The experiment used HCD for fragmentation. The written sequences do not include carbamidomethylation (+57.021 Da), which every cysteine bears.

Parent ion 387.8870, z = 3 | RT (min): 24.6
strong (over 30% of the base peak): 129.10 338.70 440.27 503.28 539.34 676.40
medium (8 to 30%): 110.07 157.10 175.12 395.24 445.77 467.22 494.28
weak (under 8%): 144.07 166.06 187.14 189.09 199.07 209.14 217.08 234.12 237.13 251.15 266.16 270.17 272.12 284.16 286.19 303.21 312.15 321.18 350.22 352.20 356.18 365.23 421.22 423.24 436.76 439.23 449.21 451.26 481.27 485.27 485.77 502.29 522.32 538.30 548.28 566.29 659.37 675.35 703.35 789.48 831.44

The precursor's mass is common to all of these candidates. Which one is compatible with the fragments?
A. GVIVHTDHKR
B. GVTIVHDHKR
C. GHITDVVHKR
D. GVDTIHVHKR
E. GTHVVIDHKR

Answer: D
Totals of matched b and y ions: 6 for A, 6 for B, 6 for C, 13 for D and 5 for E.

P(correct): 0.99
Assigned peaks: 503.28 is y8^2; 129.10 is a2; 338.70 is y5^2; 676.40 is y5; 539.34 is y4; 440.27 is y3; 445.77 is y7^2; 175.12 is y1; 157.10 is b2; 395.24 is y6^2; 110.07 is Imm-H; 467.22 is internal DTIH; 303.21 is y2; 217.08 is internal DT; 789.48 is y6; 237.13 is internal HV; 266.16 is internal HK; 189.09 is internal DT-CO; 209.14 is internal HV-CO; 251.15 is internal IH; 423.24 is y3-NH3; 352.20 is internal TIH; 659.37 is y5-NH3; 502.29 is internal HVHK; 522.32 is y4-NH3; 199.07 is internal DT-H2O; 272.12 is b3; 350.22 is internal IHV; 436.76 is y7-H2O^2; 451.26 is internal TIHV; 365.23 is internal VHK; 286.19 is y2-NH3; 270.17 is y4^2; 421.22 is b8-H2O^2